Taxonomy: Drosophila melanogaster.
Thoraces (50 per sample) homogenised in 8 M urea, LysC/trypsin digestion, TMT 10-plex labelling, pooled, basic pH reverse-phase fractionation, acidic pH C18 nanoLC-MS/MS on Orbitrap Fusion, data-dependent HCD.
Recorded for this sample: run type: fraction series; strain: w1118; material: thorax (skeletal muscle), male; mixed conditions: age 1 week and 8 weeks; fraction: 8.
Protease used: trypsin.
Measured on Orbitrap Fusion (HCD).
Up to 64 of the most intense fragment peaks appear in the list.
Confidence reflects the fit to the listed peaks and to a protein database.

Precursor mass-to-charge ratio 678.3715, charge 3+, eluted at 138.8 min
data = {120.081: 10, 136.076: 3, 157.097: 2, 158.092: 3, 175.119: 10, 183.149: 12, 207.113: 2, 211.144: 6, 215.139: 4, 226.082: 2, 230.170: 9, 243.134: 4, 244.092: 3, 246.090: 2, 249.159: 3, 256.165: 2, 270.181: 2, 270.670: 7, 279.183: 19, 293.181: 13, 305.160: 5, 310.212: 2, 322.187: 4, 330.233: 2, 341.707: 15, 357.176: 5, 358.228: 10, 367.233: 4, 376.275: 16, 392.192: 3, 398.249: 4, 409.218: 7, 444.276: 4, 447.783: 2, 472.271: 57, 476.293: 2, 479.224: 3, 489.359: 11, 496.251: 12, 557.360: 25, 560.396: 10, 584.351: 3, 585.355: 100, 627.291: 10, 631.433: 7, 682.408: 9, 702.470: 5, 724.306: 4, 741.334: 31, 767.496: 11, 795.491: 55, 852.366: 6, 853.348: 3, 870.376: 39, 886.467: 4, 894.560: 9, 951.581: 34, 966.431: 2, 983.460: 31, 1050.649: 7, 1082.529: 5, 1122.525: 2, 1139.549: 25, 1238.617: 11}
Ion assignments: 120.081 -> F immonium; 157.097 -> internal-VG; 158.092 -> y1-NH3; 175.119 -> y1; 183.149 -> internal-IP-CO; 211.144 -> internal-IP; 215.139 -> internal-IE-CO; 226.082 -> internal-EN-H2O; 230.170 -> intact tag; 243.134 -> internal-IE; 244.092 -> internal-EN; 246.090 -> internal-NM; 256.165 -> internal-VGV; 270.181 -> internal-IVG; 305.160 -> y2-NH3; 310.212 -> internal-PIV; 322.187 -> y2; 330.233 -> a1; 357.176 -> internal-IEN; 358.228 -> b1; 367.233 -> internal-PIVG; 392.192 -> y3-NH3; 409.218 -> y3; 444.276 -> a2; 472.271 -> b2; 479.224 -> y4-NH3; 496.251 -> y4; 557.360 -> a3; 585.355 -> b3; 627.291 -> y5; 682.408 -> b4; 724.306 -> y6-NH3; 741.334 -> y6; 767.496 -> a5; 795.491 -> b5; 852.366 -> y7-H2O; 853.348 -> y7-NH3; 870.376 -> y7; 894.560 -> b6; 951.581 -> b7; 966.431 -> y8-NH3; 983.460 -> y8; 1050.649 -> b8; 1082.529 -> y9; 1122.525 -> y10-NH3; 1139.549 -> y10; 1238.617 -> y11
Peptide candidates:
1. (tmt)-QNIPIVGVIENMSSFR (almost certain, 99%)
PTMs: a TMT 6/10/11-plex tag on the N-terminus
Chemical formula: C87[13C]4H150N23[15N]O26S
Precursor mass error: -2.5 ppm
Matched intensity: 83%
Bonds covered: 15 of 15
Organism: Drosophila melanogaster
Measured neutral mass: 2032.093 Da
Residues the ladder does not order: none